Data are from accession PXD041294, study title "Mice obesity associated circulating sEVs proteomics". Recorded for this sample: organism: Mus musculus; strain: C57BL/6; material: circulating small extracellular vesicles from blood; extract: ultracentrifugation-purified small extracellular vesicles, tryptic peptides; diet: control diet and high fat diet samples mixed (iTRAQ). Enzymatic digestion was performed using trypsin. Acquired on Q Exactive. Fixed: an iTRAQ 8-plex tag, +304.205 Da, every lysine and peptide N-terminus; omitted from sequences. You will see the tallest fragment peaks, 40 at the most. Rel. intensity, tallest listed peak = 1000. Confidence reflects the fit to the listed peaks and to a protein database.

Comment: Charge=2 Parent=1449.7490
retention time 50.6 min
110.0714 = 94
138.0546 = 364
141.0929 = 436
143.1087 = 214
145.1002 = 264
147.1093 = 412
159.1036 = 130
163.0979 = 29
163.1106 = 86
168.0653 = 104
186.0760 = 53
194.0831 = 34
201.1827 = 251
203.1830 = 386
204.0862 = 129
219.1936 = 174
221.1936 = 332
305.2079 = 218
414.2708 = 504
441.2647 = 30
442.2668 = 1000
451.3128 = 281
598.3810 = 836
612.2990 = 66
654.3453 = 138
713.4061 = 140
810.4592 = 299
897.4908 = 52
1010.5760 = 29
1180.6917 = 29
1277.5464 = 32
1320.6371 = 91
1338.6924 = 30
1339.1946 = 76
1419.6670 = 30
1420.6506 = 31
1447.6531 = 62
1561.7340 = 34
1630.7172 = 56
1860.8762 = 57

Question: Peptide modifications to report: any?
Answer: Yes; deamidation on N18.

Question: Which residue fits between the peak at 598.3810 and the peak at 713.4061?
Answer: The gap equals 115.0251 and corresponds to asparagine (N) with deamidation, which has a residue mass of 115.0269.

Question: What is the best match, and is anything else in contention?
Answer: HPDLSGFFDNHFGLISPN(deam)FK (prob. 0.99)

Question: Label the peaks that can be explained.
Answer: 451.31 = y1+, 598.38 = y2+, 713.41 = y3+, 810.46 = y4+, 897.49 = y5+, 1010.58 = y6+, 442.27 = b1+, 654.35 = b3+, 1320.64 = b9+, 414.27 = a1+, 110.07 = immonium H, 305.21 = tag ion

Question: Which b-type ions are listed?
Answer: b1, b3 and b9.